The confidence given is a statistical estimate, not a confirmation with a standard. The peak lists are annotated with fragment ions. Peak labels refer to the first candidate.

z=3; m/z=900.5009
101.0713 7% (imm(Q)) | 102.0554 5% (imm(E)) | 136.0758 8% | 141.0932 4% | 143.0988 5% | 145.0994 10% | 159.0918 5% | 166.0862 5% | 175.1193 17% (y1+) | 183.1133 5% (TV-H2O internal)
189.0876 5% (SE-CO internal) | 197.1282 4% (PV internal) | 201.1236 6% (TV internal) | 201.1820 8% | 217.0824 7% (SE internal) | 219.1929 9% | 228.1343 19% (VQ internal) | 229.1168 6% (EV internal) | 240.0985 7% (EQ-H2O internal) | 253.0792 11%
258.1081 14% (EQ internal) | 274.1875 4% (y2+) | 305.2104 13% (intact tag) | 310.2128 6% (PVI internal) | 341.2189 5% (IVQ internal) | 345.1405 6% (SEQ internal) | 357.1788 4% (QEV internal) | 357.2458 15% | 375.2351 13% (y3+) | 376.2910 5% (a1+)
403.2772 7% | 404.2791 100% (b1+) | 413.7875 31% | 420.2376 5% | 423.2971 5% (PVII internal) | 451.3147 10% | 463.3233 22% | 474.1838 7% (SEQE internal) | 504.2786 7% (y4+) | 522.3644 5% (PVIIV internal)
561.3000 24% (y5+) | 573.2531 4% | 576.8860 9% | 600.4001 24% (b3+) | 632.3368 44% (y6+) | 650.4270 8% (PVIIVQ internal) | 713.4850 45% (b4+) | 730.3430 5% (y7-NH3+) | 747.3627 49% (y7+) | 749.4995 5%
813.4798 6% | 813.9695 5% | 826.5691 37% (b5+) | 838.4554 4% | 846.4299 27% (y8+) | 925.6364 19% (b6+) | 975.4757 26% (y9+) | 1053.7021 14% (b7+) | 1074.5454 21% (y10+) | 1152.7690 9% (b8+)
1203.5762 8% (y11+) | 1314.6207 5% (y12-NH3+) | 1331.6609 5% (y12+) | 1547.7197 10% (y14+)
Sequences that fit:
* [+304.2054]-VPVIIVQVSEQEVEVN[+0.9840]AGETVR	99%
Mods: an iTRAQ 8-plex tag on the N-terminus and deamidation on N16
Molecular formula: C111[13C]7H199N30[15N]O40
Calculated monoisotopic mass: 2698.4696 Da
Precursor mass error: +4.2 ppm
Intensity explained: 78%
Bonds covered: 19 of 21
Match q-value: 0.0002
Source protein: Putative basement membrane-specific heparan sulfate proteoglycan core protein isoform X11 (C7M84_005268, A0A3R7SUV3)
Taxon: Penaeus vannamei
Precursor neutral mass: 2698.481 Da
Residues whose order the peaks leave open: P2-V3, S9-E10

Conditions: Species sampled: Penaeus vannamei. Digestion of the proteins employed trypsin. Mass spectrometer: Q Exactive HF.